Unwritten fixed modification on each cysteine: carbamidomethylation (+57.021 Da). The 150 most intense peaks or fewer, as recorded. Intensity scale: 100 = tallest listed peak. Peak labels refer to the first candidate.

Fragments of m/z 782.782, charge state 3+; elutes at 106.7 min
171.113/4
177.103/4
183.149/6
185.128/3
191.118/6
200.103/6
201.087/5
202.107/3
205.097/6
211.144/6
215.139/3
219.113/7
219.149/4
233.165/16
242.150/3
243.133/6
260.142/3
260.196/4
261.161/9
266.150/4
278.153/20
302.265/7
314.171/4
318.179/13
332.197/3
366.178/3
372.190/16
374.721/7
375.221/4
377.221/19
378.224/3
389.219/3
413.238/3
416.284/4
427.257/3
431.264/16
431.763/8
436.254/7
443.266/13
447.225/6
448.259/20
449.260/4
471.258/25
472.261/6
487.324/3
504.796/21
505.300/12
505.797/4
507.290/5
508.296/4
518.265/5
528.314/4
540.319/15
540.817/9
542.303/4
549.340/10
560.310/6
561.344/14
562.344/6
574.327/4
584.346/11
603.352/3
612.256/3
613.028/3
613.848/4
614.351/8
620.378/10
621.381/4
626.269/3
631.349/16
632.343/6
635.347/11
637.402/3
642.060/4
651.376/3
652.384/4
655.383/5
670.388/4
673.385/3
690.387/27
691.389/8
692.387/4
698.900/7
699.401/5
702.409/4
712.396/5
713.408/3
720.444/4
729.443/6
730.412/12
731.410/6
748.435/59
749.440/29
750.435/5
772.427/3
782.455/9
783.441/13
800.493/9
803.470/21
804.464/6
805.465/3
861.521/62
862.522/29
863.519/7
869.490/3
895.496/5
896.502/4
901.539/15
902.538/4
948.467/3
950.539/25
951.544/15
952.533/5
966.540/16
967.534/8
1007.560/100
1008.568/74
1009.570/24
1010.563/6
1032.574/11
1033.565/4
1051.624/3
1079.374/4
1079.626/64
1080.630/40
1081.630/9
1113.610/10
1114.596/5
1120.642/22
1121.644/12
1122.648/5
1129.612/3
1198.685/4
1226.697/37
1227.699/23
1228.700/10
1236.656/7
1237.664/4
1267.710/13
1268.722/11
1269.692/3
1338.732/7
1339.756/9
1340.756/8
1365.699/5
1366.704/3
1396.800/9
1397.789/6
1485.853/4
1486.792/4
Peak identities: 278.153 -> y2 +MK, 377.221 -> y3 +V, 448.259 -> y4 +A, 561.344 -> y5 +L, 690.387 -> y6 +E, 803.470 -> y7 +L, 950.539 -> y8 +F, 1007.560 -> y9 +G, 1120.642 -> y10 +I, 1267.710 -> y11 +F, 211.144 -> b2 +IP, 436.254 -> b5 +PAG, 549.340 -> b6 +L, 620.378 -> b7 +A, 748.435 -> b8 +Q, 861.521 -> b9 +I, 1079.626 -> b11 +FA, 1226.697 -> b12 +F, 1396.800 -> b14 +IG, 260.142 -> y2-H2O, 183.149 -> a2, 720.444 -> a8, 1051.624 -> a11, 171.113 -> int. GL, 177.103 -> int. GF-CO, 185.128 -> int. LA, 191.118 -> int. FA-CO, 200.103 -> int. AQ, 205.097 -> int. GF, 215.139 -> int. LE-CO, 219.113 -> int. FA, 233.165 -> int. IF-CO, 242.150 -> int. QI, 243.133 -> int. LE, 261.161 -> int. IF, 266.150 -> int. PPA, 314.171 -> int. ELA, 318.179 -> int. FIG, 332.197 -> int. IFA, 366.178 -> int. FAF, 389.219 -> int. QIF, 413.238 -> int. ELAV, 427.257 -> int. LELA, 431.264 -> int. IGFL, 447.225 -> int. GFLE, 507.290 -> int. PPAGLA, 378.224 -> y3 M+1, 449.260 -> y4 M+1, 508.296 -> int. PPAGLA M+1, 562.344 -> y5 M+1, 621.381 -> b7 M+1, 691.389 -> y6 M+1, 692.387 -> y6 M+2, 749.440 -> b8 M+1, 862.522 -> b9 M+1, 863.519 -> b9 M+2, 951.544 -> y8 M+1, 1008.568 -> y9 M+1, 1009.570 -> y9 M+2, 1080.630 -> b11 M+1, 1081.630 -> b11 M+2, 1121.644 -> y10 M+1, 1122.648 -> y10 M+2, 1227.699 -> b12 M+1, 1228.700 -> b12 M+2, 1268.722 -> y11 M+1
Candidates:
1. IPPAGLAQIFAFIGFLELAVMK (strong)
2. PIPAGLAQIFAFIGFLELAVMK (very weak)
PTMs: none; Elemental formula: C115H180N24O26S; Share of listed intensity explained: 65%; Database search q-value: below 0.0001; Measured neutral mass: 2345.324 Da; Order not fixed by the main ion series: I1-P2, P3-G5, F10-A11, M21-K22

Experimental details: Sample: Ectocarpus siliculosus. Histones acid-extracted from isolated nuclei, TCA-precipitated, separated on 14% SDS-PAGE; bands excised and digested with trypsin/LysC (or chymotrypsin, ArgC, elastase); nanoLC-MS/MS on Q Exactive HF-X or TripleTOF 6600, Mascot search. Sample conditions: strain: Ec32; material: histones from isolated nuclei; extract: acid-extracted histones, SDS-PAGE gel band, protease digest. Proteolysis was carried out with trypsin. MS2 spectra: HCD, acquired on Q Exactive HF-X.